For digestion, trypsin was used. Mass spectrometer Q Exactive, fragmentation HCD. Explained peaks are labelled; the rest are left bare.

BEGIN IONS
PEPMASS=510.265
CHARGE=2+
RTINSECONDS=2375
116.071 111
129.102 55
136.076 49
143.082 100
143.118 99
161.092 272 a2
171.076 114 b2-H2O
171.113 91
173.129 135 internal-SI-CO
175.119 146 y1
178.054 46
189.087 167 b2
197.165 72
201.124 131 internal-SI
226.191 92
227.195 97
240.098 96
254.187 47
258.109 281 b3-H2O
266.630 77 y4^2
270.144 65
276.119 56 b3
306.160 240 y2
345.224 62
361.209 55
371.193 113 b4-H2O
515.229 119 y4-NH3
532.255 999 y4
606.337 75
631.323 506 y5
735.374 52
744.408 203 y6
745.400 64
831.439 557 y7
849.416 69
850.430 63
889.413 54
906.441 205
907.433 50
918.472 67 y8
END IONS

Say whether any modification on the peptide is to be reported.
Negative.

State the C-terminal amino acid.
Arginine, R.

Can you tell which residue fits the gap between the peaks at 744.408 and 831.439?
Here the gap is 87.031, a match for serine (S) with its residue mass of 87.032.

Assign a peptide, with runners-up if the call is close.
TSSIVPEMR
Posterior probability: 99%

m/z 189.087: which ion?
The annotation at m/z 189.087 is b2, which stands for the first 2 residues (TS), charge 1+.

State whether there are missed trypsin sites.
No site was missed.